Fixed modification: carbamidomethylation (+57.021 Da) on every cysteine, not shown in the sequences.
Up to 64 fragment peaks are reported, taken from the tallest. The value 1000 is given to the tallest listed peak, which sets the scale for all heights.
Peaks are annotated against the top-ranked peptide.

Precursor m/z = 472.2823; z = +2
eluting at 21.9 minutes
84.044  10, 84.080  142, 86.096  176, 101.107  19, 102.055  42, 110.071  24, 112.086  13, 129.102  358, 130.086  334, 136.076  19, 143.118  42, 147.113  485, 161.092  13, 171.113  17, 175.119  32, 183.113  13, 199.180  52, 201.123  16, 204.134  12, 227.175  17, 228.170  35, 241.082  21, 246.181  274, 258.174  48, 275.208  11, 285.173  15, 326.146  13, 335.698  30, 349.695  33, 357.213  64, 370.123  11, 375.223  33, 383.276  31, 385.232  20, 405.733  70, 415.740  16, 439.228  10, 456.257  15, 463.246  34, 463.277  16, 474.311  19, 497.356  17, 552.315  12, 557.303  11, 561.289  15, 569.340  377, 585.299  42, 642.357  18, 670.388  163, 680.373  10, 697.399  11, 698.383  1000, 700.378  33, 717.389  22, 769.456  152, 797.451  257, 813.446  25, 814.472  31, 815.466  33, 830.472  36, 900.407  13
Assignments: 147.113 y1+; 246.181 y2+; 375.223 y3+; 561.289 y5+; 717.389 y6+; 830.472 y7+; 415.740 y7++; 227.175 b2+; 383.276 b3+; 569.340 b5+; 285.173 b5++; 698.383 b6+; 349.695 b6++; 797.451 b7+; 129.102 y1-H2O+; 130.086 y1-NH3+; 228.170 y2-H2O+; 357.213 y3-H2O+; 813.446 y7-NH3+; 552.315 b5-NH3+; 680.373 b6-H2O+; 199.180 a2+; 670.388 a6+; 769.456 a7+; 463.277 precursor-H2O++; 456.257 int(LRAD); 84.044 immonium E-H2O; 84.080 immonium K-NH3; 86.096 immonium L/I; 101.107 immonium K; 102.055 immonium E; 112.086 immonium R-NH3
Putative peptide: ILRADEVK - almost certain
Mods: none | Molecular formula: C41H74N12O13 | Monoisotopic mass: 942.5498 Da | Error: +0.2 ppm | Observed mass: 942.550 Da | Order taken from the database: A4-D5

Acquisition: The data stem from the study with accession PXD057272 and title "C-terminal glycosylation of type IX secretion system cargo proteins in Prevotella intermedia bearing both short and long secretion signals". Organism(s): Prevotella intermedia ATCC 25611 = DSM 20706. The sample: strain: ATCC 25611; medium: brain-heart infusion and tryptic soy broth with hemin, vitamin K and cysteine; time: 24 h growth. Digestion enzyme: trypsin. These spectra were measured on Orbitrap Fusion Lumos.